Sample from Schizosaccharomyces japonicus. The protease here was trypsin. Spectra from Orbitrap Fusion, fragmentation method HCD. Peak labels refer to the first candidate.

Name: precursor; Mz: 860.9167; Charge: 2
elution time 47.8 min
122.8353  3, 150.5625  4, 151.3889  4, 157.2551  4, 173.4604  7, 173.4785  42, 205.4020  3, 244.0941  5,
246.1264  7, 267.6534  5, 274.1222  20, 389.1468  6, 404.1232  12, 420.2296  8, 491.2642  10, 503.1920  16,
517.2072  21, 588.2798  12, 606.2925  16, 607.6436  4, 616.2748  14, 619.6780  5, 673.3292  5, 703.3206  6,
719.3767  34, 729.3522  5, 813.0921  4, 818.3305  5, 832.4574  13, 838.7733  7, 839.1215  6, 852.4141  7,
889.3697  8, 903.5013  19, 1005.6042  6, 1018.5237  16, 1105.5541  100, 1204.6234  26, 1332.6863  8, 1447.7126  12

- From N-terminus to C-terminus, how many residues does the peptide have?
  A total of 15 residues.

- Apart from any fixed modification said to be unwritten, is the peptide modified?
  Yes, as follows: carbamidomethylation on C2 and carbamidomethylation on C13.

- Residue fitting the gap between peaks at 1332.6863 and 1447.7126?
  The match is aspartate (D): gap 115.0263, residue mass 115.0269.

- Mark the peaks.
  244.0941 int DQ; 246.1264 a2; 274.1222 b2; 389.1468 b3; 404.1232 int C(+57.02)DQ; 420.2296 y3; 491.2642 y4; 503.1920 int C(+57.02)DQV; 517.2072 b4; 588.2798 y5-H2O; 606.2925 y5; 616.2748 b5; 719.3767 y6; 818.3305 b7; 832.4574 y7; 852.4141 precursor-NH3++; 889.3697 b8; 903.5013 y8; 1018.5237 y9; 1105.5541 y10; 1204.6234 y11; 1332.6863 y12; 1447.7126 y13

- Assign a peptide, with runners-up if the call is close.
  IC(+57.02)DQVSDAILDAC(+57.02)LK
Posterior probability: 99%

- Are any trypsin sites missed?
  No, none.

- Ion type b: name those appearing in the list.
  b2, b3, b4, b5, b7 and b8.